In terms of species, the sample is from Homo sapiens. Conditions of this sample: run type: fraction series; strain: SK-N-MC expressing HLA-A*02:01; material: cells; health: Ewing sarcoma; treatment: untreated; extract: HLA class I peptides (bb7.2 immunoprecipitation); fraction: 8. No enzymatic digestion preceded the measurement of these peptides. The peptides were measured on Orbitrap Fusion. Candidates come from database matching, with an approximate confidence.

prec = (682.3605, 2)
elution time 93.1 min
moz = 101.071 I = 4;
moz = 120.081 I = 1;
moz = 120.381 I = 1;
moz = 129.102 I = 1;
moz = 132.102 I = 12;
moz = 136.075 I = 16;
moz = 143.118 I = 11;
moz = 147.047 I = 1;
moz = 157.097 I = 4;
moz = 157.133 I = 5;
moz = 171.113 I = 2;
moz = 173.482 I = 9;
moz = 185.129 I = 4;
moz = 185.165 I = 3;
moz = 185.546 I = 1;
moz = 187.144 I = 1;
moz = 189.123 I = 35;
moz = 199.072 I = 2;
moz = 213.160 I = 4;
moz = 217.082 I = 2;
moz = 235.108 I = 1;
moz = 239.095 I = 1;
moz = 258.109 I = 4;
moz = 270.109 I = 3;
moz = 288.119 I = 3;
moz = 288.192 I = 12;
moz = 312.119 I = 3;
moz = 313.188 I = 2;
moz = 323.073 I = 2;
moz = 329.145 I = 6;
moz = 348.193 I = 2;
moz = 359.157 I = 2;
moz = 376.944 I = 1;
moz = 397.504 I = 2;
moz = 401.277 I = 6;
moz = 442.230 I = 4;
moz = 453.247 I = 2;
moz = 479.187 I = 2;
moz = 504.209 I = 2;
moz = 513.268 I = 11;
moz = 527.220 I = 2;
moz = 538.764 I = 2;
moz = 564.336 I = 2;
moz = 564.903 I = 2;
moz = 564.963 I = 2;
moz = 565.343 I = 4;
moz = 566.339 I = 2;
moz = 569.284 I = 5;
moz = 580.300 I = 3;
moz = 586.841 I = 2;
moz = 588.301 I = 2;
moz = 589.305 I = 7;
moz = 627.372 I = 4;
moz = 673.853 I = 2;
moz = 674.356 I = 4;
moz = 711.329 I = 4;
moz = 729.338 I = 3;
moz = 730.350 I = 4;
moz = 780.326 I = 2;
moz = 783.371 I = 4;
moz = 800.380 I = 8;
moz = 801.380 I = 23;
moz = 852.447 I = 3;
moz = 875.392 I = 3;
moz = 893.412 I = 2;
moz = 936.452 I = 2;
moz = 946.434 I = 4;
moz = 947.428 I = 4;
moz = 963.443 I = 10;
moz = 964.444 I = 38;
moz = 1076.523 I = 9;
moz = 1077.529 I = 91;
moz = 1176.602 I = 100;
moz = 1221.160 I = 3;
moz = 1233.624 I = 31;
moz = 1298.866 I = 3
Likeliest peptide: ALQEASEAYLVGL
Est. probability: 0.99
Other contenders: none in contention
Theoretical neutral mass: 1362.7031 Da | Error: +2.5 ppm
Fragment annotation:
y2 189.123
Y immonium 136.075
y1 132.102
y3 288.192
b5 513.268
b9 963.443
b10 1076.523
b8 800.380
y4 401.277
internal QEA 329.145
a2 157.133
b4 442.230
Q immonium 101.071
b7-H2O 711.329
b2 185.129
b7 729.338
internal EAS 288.119
internal EAS-H2O 270.109
parent-NH3++ 673.853
internal ASEA 359.157
b3 313.188
y5 564.336
y2-H2O 171.113
internal AYL 348.193